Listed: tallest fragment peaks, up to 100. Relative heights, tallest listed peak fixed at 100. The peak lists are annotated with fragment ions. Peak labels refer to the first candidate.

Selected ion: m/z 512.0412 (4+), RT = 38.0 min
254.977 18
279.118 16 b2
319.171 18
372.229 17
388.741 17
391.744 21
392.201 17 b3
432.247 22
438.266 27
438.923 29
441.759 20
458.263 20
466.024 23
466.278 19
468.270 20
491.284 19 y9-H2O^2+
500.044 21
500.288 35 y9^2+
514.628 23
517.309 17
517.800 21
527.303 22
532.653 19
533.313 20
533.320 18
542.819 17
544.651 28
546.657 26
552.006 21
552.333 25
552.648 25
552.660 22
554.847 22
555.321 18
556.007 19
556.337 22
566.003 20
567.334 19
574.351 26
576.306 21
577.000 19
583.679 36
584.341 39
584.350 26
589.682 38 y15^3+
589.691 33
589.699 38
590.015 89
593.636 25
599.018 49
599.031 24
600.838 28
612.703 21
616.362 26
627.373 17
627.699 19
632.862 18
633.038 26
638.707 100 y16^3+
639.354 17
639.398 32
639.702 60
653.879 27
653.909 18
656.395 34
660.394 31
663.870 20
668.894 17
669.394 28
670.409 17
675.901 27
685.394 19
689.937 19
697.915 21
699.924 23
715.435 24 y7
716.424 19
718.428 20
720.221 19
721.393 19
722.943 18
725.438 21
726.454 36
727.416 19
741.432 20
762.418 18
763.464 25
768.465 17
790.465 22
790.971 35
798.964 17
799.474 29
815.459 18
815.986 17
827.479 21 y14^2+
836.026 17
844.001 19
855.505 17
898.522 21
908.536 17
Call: MFLEQLRKHFGIKVPTT (prob. 90%)
Modified residues: none
Chemical formula: C95H153N25O23S
Matched intensity: 11%
Cleavages seen: 5 of 16
Protein: Mitochondrial dicarboxylate carrier (Slc25a10, Q9QZD8)
Protein positions: 271-287
Measured neutral mass: 2044.136 Da

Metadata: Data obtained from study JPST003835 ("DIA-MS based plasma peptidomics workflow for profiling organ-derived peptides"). The sample comes from Mus musculus. Recorded for this sample: material: liver; extract: endogenous peptide extract. The peptides were analyzed without enzymatic digestion. These spectra were measured on timsTOF HT.